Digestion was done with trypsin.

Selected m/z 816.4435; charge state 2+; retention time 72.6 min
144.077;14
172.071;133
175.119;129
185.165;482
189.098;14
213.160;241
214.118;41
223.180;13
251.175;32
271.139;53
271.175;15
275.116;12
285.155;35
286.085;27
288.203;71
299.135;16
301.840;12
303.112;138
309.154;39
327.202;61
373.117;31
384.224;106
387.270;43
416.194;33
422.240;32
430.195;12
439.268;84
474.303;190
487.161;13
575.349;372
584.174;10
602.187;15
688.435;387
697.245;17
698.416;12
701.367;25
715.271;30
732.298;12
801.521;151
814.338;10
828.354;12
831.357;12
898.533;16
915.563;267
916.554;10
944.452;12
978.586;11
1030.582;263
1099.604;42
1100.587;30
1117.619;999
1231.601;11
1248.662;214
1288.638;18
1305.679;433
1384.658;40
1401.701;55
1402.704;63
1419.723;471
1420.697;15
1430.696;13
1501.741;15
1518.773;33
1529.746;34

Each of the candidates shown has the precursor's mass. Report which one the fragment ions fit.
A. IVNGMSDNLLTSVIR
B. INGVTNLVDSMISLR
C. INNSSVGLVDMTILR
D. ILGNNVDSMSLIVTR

A, which is IVNGMSDNLLTSVIR.

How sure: confident, 99%
Ions assigned: 1117.62 is y10 | 185.17 is a2 | 1419.72 is y13 | 1305.68 is y12 | 688.44 is y6 | 575.35 is y5 | 915.56 is y8 | 1030.58 is y9 | 213.16 is b2 | 1248.66 is y11 | 474.30 is y4 | 801.52 is y7 | 303.11 is internal NGM | 172.07 is internal NG | 175.12 is y1 | 384.22 is b4 | 288.20 is y2 | 1402.70 is y13-NH3 | 327.20 is b3 | 1401.70 is y13-H2O | 271.14 is internal VNG | 387.27 is y3 | 1099.60 is y10-H2O | 214.12 is internal VN | 1100.59 is y10-NH3 | 701.37 is y13-H2O(2+) | 898.53 is y8-NH3 | 271.18 is y2-NH3 | 144.08 is internal NG-CO | 430.20 is internal SDNL | 944.45 is b9 | 831.36 is b8 | 814.34 is b8-NH3